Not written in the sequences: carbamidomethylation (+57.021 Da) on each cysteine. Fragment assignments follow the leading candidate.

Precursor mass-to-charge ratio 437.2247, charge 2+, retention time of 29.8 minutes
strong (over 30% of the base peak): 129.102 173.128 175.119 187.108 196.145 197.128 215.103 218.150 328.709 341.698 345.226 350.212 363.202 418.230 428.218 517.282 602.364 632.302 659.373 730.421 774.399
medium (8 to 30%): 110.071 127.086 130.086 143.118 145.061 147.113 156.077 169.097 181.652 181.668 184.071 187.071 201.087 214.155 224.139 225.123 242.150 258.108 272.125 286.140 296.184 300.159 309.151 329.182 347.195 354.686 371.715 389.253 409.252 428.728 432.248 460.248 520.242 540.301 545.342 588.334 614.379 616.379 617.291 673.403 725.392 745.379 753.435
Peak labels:
175.119  y1 +R
345.226  y3 +AV
460.248  y4 +D
517.282  y5 +G
632.302  y6 +D
745.379  y7 +L
242.150  b2 +QL
224.139  b2-18
225.123  b2-17
214.155  a2
329.182  a3
428.218  precursor-18(2+)
ID: QLDGDAVR [very strong, 99%]
Monoisotopic mass: 872.4352 Da
Precursor error: -0.4 ppm
Intensity explained: 22%
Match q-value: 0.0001
Protein match: Dihydrofolate synthase/folylpolyglutamate synthase (folC, I6Y0R5)
Taxon: Mycobacterium tuberculosis
Residues the ladder does not order: A6-V7
Probable co-eluting peptide: VDAAVAEAK [z=2] - y1 147.113, b2 215.103, y2 218.150, b3 286.140, y3 347.195, y4 418.230, y6 588.334, y7 659.373, y8 774.399

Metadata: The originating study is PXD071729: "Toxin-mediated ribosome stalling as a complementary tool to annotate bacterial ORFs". This sample is of Mycobacterium tuberculosis H37Rv origin. Digestion: trypsin. Acquired on Orbitrap Eclipse.